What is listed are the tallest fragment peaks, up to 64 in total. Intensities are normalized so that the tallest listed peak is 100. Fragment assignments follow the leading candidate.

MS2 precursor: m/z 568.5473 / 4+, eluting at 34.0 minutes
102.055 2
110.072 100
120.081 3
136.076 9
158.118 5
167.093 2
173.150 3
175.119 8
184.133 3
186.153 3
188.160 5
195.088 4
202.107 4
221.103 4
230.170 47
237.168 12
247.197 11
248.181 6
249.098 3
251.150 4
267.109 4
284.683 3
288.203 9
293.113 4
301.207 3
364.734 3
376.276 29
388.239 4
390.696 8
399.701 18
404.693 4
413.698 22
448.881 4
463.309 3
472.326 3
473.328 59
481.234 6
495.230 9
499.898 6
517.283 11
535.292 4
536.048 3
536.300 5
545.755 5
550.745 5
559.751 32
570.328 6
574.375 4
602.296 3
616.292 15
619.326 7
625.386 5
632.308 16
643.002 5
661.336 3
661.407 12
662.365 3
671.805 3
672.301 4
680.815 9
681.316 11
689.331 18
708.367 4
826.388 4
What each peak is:
mz,ion
102.055,imm(E)
110.072,imm(H)
136.076,imm(Y)
167.093,int(GH-CO)
195.088,int(GH)
230.170,intact tag
237.168,y2^2
249.098,int(EH-H2O)
251.150,int(HL)
267.109,int(EH)
293.113,int(YE)
301.207,b1
376.276,y1
388.239,b2
404.693,b6-H2O^2
413.698,b6^2
473.328,y2
495.230,b7^2
499.898,b11^3
517.283,b3
550.745,b8-H2O^2
559.751,b8^2
574.375,y3
616.292,b9^2
632.308,b4
661.336,a5
661.407,y4
671.805,b10-H2O^2
672.301,b5-NH3
680.815,b10^2
681.316,b10^2+i
689.331,b5
826.388,b6
Interpretation: [TMT6plex]-ASEN[Deamidated]GHYELEHLSTPK[TMT6plex]
Confidence: 0.99
Mods: a TMT 6/10/11-plex tag on the N-terminus, deamidation on N4 and a TMT 6/10/11-plex tag on K16
Calculated mass: 2270.1585 Da
Cleavages seen: 15 of 15
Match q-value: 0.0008
Protein match: Snurportin-1 (Snupn, Q80W37)
Measured neutral mass: 2270.160 Da
Order taken from the database: none

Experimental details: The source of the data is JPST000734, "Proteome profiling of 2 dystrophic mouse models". The biological material was derived from Mus musculus. The sample: strain: C57BL/6 background; material: tibialis anterior muscle; health: mixed: healthy and Duchenne muscular dystrophy models; multiplexed genotypes: wild type, mdx, mdx52 (3 mice each); fraction: IEF fraction 64. The protease used was trypsin. Note that the data were acquired on Q Exactive with HCD fragmentation.